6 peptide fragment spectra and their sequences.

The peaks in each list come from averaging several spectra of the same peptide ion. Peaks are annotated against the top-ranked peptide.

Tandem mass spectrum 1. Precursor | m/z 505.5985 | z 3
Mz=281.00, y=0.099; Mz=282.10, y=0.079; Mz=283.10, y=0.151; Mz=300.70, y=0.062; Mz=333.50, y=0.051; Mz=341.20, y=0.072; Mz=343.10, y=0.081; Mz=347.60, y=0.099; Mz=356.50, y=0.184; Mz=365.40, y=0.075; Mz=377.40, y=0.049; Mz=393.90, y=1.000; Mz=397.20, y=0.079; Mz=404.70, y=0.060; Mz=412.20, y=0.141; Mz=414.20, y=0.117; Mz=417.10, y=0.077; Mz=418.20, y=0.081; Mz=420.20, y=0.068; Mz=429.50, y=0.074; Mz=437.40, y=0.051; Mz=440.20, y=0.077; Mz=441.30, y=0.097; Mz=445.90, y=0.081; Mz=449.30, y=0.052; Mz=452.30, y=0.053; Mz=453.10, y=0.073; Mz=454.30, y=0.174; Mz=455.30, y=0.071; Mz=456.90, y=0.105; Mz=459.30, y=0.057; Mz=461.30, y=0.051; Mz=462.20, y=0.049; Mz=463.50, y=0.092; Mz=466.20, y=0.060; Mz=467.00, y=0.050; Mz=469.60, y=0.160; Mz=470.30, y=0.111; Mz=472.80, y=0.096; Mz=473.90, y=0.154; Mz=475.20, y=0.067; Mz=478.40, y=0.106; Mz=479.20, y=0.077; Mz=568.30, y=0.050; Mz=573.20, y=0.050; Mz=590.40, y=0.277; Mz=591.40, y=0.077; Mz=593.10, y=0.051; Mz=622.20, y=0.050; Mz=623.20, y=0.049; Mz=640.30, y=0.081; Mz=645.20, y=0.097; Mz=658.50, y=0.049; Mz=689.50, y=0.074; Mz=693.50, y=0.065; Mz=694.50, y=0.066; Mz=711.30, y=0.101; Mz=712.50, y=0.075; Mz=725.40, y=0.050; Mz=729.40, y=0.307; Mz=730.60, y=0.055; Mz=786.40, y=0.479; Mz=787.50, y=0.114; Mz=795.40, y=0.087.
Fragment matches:
420.20 → y4+
590.40 → y6+ +GI
689.50 → y7+ +V
786.40 → y8+ +P
393.90 → y8++
472.80 → y10++ +SA
693.50 → y15++
658.50 → b7+
729.40 → b8+ +A
414.20 → b9++ +P
463.50 → b10++ +V
640.30 → b7-H2O+
454.30 → b10-H2O++
591.40 → y6+ iso1
730.60 → b8+ iso1
787.50 → y8+ iso1
Potential peptides:
  EKANGASAPVGIDASK	0.90

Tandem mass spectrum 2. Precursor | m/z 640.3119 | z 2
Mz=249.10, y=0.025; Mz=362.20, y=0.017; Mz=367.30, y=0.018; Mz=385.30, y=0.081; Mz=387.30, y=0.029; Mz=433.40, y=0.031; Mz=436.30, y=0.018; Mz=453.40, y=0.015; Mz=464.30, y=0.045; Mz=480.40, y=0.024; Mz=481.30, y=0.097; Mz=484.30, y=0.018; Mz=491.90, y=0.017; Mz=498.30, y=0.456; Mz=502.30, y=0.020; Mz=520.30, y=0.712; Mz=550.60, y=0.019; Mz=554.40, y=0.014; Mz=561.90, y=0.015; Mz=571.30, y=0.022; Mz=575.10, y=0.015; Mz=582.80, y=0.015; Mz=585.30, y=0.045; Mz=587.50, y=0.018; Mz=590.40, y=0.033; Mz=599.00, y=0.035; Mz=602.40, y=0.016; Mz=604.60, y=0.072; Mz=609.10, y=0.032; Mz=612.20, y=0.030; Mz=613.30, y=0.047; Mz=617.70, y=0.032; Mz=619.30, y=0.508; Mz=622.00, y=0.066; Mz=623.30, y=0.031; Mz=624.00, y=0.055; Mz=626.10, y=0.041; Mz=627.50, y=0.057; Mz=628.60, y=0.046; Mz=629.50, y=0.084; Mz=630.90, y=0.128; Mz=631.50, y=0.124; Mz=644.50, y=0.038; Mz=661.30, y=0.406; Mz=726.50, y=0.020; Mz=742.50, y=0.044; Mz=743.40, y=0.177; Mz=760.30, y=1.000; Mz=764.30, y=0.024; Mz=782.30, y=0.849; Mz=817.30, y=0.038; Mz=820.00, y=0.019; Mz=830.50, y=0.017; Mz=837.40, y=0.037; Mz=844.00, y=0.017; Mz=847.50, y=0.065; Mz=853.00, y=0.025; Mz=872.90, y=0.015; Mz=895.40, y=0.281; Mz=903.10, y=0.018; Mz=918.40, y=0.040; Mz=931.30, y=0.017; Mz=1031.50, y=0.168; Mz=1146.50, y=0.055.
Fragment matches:
249.10 → y2+ +DD
433.40 → y4+ +AL
520.30 → y5+ +S
619.30 → y6+ +V
782.30 → y7+ +Y
895.40 → y8+ +L
385.30 → b4+
498.30 → b5+ +L
661.30 → b6+ +Y
760.30 → b7+ +V
847.50 → b8+ +S
918.40 → b9+ +A
1031.50 → b10+ +L
1146.50 → b11+ +D
764.30 → y7-H2O+
480.40 → b5-H2O+
481.30 → b5-NH3+
742.50 → b7-H2O+
743.40 → b7-NH3+
630.90 → precursor-H2O++
Potential peptides:
  GNNVLYVSALDD	0.99

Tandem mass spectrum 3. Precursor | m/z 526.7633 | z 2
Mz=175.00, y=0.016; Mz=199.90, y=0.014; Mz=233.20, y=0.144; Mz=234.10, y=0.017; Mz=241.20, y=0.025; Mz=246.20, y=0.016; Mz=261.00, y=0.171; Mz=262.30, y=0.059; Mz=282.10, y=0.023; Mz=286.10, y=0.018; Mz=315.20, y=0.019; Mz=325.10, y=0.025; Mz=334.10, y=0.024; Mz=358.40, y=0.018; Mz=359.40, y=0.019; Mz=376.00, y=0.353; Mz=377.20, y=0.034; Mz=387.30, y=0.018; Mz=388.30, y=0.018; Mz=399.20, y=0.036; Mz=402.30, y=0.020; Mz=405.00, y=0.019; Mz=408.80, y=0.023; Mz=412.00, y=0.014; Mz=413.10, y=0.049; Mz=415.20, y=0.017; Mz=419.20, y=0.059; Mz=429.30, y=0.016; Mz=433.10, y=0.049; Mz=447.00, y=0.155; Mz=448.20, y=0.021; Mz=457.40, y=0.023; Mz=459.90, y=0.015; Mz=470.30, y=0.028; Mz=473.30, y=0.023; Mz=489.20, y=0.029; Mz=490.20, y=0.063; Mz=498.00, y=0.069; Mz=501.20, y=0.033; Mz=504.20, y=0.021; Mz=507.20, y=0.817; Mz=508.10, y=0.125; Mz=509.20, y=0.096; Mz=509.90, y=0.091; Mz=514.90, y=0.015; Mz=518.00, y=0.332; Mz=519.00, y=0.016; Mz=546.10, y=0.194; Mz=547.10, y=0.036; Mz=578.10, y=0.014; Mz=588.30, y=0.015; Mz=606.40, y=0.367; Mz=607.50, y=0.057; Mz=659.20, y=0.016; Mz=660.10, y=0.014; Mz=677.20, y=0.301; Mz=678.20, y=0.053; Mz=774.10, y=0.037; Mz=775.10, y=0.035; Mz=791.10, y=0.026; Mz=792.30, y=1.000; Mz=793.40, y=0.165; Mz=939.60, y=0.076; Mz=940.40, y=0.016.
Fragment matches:
507.20 → y4+
606.40 → y5+ +V
677.20 → y6+ +A
792.30 → y7+ +D
470.30 → y8++ +F
261.00 → b2+ +IF
447.00 → b4+ +DA
546.10 → b5+ +V
791.10 → b7+ +MN
489.20 → y4-H2O+
490.20 → y4-NH3+
233.20 → a2+
419.20 → a4+
376.00 → y3+ or b3+
518.00 → precursor-H2O++
508.10 → y4+ iso1
547.10 → b5+ iso1
607.50 → y5+ iso1
678.20 → y6+ iso1
793.40 → y7+ iso1
Potential peptides:
  IFDAVMNSR	0.99

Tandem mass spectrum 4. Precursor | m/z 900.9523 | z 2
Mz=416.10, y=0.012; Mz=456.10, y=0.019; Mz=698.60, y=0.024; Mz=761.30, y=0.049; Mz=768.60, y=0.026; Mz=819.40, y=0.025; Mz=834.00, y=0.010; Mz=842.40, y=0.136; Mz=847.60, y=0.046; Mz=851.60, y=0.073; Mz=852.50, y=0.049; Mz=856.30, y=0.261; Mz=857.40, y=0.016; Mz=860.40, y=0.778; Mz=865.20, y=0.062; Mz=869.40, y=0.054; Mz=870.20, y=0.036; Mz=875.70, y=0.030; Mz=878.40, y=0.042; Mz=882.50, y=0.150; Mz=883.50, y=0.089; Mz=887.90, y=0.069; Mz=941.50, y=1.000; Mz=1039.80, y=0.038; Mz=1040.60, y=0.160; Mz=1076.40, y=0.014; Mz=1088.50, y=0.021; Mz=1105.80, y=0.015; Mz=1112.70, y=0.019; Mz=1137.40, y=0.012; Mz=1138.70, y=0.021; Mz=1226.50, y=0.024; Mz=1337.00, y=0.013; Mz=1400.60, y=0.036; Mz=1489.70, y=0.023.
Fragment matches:
941.50 → y9+
1040.60 → y10+ +V
1226.50 → y12+ +DA
1400.60 → y14+ +SS
761.30 → b8+
860.40 → b9+ +V
842.40 → b9-H2O+
Potential peptides:
  IASESSDAVPQQTAVQVA	0.90

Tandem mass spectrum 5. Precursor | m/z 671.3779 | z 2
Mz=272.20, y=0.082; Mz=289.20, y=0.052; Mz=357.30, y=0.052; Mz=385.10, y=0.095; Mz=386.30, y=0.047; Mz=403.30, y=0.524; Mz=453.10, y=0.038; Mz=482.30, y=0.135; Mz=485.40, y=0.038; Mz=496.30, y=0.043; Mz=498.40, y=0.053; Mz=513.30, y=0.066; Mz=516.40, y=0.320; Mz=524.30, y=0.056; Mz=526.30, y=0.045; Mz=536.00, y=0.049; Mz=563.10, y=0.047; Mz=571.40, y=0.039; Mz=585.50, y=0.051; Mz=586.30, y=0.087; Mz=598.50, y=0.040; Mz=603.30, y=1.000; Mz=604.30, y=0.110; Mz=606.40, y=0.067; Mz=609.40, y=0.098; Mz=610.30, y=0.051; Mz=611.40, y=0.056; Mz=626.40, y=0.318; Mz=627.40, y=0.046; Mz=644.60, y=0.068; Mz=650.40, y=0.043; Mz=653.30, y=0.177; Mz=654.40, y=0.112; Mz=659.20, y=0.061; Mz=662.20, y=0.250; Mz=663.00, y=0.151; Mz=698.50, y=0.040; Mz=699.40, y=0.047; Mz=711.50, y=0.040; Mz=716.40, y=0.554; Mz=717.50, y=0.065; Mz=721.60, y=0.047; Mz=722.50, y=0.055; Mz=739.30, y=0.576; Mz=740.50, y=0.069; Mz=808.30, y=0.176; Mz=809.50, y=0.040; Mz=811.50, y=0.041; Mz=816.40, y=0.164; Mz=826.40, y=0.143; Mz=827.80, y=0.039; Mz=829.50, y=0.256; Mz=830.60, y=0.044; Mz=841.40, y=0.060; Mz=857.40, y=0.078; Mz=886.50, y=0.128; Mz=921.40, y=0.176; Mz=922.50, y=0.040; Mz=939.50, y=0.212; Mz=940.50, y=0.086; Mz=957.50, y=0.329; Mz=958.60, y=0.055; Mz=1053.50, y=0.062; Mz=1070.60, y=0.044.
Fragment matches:
289.20 → y2+ +NR
403.30 → y3+ +N
516.40 → y4+ +L
603.30 → y5+ +S
716.40 → y6+ +L
829.50 → y7+ +I
957.50 → y8+ +Q
1070.60 → y9+ +I
571.40 → y10++ +A
272.20 → b3+ +AEA
385.10 → b4+ +I
513.30 → b5+ +Q
626.40 → b6+ +I
739.30 → b7+ +L
826.40 → b8+ +S
939.50 → b9+ +L
586.30 → y5-NH3+
698.50 → y6-H2O+
699.40 → y6-NH3+
811.50 → y7-H2O+
496.30 → b5-NH3+
609.40 → b6-NH3+
722.50 → b7-NH3+
808.30 → b8-H2O+
921.40 → b9-H2O+
357.30 → a4+
485.40 → a5+
662.20 → precursor-H2O++
604.30 → y5+ iso1
610.30 → b6-NH3+ iso1
627.40 → b6+ iso1
717.50 → y6+ iso1
830.60 → y7+ iso1
940.50 → b9+ iso1
958.60 → y8+ iso1
Potential peptides:
  AEAIQILSLNNR	0.99

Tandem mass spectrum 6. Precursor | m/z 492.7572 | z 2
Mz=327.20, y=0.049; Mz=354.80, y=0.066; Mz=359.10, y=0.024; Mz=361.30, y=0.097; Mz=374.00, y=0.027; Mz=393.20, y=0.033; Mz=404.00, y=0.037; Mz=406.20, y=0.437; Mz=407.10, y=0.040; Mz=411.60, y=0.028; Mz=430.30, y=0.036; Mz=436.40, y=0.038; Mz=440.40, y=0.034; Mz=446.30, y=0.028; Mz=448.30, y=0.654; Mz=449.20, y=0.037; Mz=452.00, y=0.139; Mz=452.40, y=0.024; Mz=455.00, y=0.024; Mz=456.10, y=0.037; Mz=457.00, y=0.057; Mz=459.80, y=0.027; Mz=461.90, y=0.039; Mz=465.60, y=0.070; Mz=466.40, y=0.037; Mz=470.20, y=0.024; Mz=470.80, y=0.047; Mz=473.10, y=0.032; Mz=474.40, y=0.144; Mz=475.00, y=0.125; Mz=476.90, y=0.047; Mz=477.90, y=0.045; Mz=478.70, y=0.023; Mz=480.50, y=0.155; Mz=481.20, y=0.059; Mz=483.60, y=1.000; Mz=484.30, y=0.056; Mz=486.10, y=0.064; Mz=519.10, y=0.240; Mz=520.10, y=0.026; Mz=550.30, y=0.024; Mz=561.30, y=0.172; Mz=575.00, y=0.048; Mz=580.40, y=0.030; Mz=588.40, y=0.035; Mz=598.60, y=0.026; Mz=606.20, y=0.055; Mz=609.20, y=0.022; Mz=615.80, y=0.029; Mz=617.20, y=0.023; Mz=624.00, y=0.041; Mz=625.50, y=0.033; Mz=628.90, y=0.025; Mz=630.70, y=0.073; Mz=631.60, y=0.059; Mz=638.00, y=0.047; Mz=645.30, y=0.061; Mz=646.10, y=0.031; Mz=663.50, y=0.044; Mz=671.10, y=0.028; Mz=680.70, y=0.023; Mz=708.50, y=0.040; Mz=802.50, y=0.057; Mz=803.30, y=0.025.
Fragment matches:
361.30 → y3+ +TLK
448.30 → y4+ +S
561.30 → y5+ +I
708.50 → y6+ +M(+15.99)
430.30 → y4-H2O+
406.20 → b3-H2O+
519.10 → b4-H2O+
483.60 → precursor-H2O++
407.10 → b3-H2O+ iso1
449.20 → y4+ iso1
520.10 → b4-H2O+ iso1
Potential peptides:
  EFM(+15.99)ISTLK	0.98

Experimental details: This one is from Schizosaccharomyces pombe. Fragmentation by CID. The fragment scans are low resolution (about ±0.5 m/z).